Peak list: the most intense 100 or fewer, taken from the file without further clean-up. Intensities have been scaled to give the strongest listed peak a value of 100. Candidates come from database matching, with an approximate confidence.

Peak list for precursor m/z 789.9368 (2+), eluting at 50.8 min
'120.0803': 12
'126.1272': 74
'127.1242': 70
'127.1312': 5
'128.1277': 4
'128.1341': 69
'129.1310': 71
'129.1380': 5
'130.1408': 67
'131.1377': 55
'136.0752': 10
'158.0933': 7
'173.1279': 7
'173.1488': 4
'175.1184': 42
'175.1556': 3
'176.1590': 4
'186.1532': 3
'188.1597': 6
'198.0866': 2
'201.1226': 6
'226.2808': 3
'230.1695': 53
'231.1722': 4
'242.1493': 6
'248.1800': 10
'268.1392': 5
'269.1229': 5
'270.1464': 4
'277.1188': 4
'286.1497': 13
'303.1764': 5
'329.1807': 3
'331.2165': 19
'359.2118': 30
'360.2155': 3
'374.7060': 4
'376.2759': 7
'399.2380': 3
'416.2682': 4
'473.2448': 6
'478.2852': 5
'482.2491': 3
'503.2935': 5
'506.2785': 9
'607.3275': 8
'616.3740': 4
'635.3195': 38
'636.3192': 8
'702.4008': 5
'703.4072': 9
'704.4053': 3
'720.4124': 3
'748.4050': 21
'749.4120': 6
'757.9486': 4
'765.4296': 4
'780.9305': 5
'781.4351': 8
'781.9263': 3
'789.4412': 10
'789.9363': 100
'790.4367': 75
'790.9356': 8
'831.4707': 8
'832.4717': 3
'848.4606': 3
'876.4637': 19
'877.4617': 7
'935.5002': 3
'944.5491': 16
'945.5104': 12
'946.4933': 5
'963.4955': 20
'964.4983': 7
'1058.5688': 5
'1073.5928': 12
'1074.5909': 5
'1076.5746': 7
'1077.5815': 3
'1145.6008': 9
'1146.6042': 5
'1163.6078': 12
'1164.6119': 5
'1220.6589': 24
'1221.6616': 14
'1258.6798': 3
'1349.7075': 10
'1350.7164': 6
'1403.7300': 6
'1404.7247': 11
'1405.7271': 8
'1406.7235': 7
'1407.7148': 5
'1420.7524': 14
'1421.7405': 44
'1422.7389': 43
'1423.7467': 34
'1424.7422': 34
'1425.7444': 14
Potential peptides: {"(tmt)-EFELQSLSLQR": "99%"}
PTMs: a TMT 6/10/11-plex tag on the N-terminus
Molecular formula: C67[13C]4H116N17[15N]O22
Precursor mass error: -1.6 ppm
Explained intensity: 76%
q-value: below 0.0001
From protein: Microtubule cross-linking factor 2 (MTCL2, O94964)
Location: 874-884
Precursor neutral mass: 1577.859 Da
Order not shown by the fragments: none
Peak labels:
precursor 2+	789.94
precursor 2+ isotope	790.44
reporter	126.13
reporter	129.13
reporter	127.12
reporter	128.13
reporter	130.14
reporter	131.14
whole tag	230.17
y1	175.12
b3	635.32
b1	359.21
y10	1220.66
b4	748.41
b6	963.50
b5	876.46
a1	331.22
y8	944.55
y10 isotope	1221.66
y2-NH3	286.15
F immonium	120.08
y9	1073.59
b8	1163.61
y6	703.41
b2	506.28
b8-H2O	1145.60
precursor-H2O 2+ isotope	781.44
b3 isotope	636.32
a3	607.33
precursor 2+ 2nd isotope	790.94
y7	831.47
y1-NH3	158.09
b5 isotope	877.46
int. SL-CO	173.13
b6 isotope	964.50
b7	1076.57
b4 isotope	749.41
int. LQ	242.15
int. SL	201.12
y2	303.18
y4	503.29
a2	478.29
b7-H2O	1058.57
b8-H2O isotope	1146.60
reporter	129.14
precursor-H2O 2+	780.93
b8 isotope	1164.61
y9 isotope	1074.59
reporter	127.13
reporter	128.13
y5	616.37
int. FE	277.12
whole tag isotope	231.17
y7 isotope	832.47
a4	720.41
y3-NH3	399.24
int. LQS	329.18
b7 isotope	1077.58
b1 isotope	360.22
a6	935.50
b9-H2O	1258.68
y6 isotope	704.41

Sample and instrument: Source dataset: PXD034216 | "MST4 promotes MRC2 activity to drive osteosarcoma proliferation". The sample derives from Homo sapiens. Recorded for this sample: strain: SaOS-2; material: osteosarcoma cells; tmt mix: MST4 overexpression and empty vector control, three replicates each. The proteins had been digested by trypsin. Measured on Orbitrap Fusion (HCD).